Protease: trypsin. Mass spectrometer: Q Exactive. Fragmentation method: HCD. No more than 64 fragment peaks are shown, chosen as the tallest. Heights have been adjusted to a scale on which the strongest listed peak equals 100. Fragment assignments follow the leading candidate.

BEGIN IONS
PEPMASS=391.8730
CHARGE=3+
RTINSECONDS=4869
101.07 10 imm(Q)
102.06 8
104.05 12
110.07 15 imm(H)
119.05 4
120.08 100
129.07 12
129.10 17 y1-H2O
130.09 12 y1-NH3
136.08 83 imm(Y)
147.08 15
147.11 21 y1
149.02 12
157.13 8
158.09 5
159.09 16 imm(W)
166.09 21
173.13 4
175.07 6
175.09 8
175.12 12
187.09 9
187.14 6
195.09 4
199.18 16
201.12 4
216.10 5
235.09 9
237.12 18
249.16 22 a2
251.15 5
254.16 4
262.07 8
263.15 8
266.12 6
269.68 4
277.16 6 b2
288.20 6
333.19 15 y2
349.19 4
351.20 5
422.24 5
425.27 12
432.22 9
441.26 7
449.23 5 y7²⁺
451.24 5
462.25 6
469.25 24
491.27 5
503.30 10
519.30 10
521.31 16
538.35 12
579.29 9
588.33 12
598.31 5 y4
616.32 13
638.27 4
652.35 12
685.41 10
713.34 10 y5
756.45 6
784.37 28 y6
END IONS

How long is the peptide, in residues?
9 residues long.

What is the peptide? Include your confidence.
1. YLIADQHWK (99%)

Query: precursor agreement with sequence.
The calculated m/z equals 391.8732; accordingly, the error equals -0.6 ppm.

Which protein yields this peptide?
Lysosomal Pro-X carboxypeptidase (PRCP, A0A1D5PVG8, Gallus gallus), residues 62 to 70.

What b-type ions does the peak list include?
b2.